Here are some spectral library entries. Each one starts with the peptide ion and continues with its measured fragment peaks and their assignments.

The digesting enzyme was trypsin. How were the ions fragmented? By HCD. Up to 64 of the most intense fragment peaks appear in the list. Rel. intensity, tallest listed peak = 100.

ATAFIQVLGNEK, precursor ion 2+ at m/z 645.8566
110.061 5
110.072 13
120.081 86 imm(F)
127.087 9
129.103 25 y1-H2O
130.087 11 y1-NH3
136.076 20
145.098 34 a2
147.113 21 y1
155.082 66 b2-H2O
159.093 6
173.093 34 b2
175.120 14
181.097 12
191.119 22 AF-CO internal
199.181 17
200.141 8 QV-CO internal
201.124 9
215.140 6
219.114 19 AF internal
226.119 100 b3-H2O
227.177 6
228.136 9 QV internal
229.120 5
233.166 22 FI-CO internal
242.151 20 IQ internal
244.131 20 b3
258.146 11 y2-H2O
261.160 9 FI internal
276.157 9 y2
285.159 5 LGN internal
302.151 4 TAF-H2O internal
320.162 11 TAF internal
332.198 7 AFI internal
341.220 11 IQV internal
355.164 6
363.204 26 a4
373.174 9 y3-NH3
389.220 14 FIQ internal
390.198 16 y3
391.200 21 b4
412.185 6
414.200 5 LGNE internal
415.236 6
430.195 7 y4-NH3
447.222 62 y4
460.262 6
488.285 5 FIQV internal
504.284 5 b5
542.297 5 y5-H2O
543.284 8 y5-NH3
559.325 5
560.305 55 y5
624.315 5
642.344 5 y6-NH3
659.374 51 y6
769.424 14 y7-H2O
770.408 47 y7-NH3
787.433 55 y7
900.516 50 y8
936.503 5
1047.584 23 y9
1067.548 17
1118.622 17 y10
Certainty: 99%

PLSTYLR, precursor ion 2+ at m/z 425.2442
112.087 1 imm(R-NH3)
116.071 1
120.081 2
129.103 1
136.076 8 imm(Y)
141.103 2
156.114 1
158.093 4 y1-NH3
169.098 3
175.120 20 y1
183.150 75 a2
197.129 1
201.124 2 LS internal
211.145 12 b2
237.124 1 TY-CO internal
249.161 2 YL-CO internal
265.119 2 TY internal
271.178 7 y2-NH3
277.156 2 YL internal
284.162 2
288.204 3 y2
298.177 2 b3
334.141 7 STY-H2O internal
352.152 5 STY internal
416.236 1
434.241 5 y3-NH3
437.242 1
447.227 2
451.268 4 y3
465.237 2 LSTY internal
534.300 1 y4-H2O
535.292 2 y4-NH3
552.316 10 y4
571.347 2
595.323 2
603.325 2
609.338 1
621.339 4 y5-H2O
622.326 3 y5-NH3
639.348 100 y5
649.332 2
708.406 1
734.422 6 y6-H2O
752.433 59 y6
755.456 1
Certainty: 98%